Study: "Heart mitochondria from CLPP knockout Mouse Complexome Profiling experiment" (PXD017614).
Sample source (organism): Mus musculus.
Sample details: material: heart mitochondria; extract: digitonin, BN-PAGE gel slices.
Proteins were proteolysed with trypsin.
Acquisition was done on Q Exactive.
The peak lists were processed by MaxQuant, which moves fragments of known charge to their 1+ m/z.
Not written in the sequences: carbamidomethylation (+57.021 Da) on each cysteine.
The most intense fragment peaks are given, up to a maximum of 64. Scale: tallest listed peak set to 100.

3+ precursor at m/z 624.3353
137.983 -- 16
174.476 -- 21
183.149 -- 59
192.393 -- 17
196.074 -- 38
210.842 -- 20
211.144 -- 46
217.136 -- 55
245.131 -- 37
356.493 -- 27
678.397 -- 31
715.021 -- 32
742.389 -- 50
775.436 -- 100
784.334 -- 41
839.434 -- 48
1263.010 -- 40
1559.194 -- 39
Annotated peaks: 742.39 (y_6), 839.43 (y_7), 245.13 (b_2), 775.44 (y_7-CH4SO), 217.14 (a_2)
Call: MLLM[Oxidation]MGLLLPLTYAM[Oxidation]K
Posterior probability: 0.30
Competing matches: MLLMM[Oxidation]GLLLPLTYAM[Oxidation]K (confidence 0.30); another sequence or form (confidence 0.40)
Same sequence; the site is what is uncertain.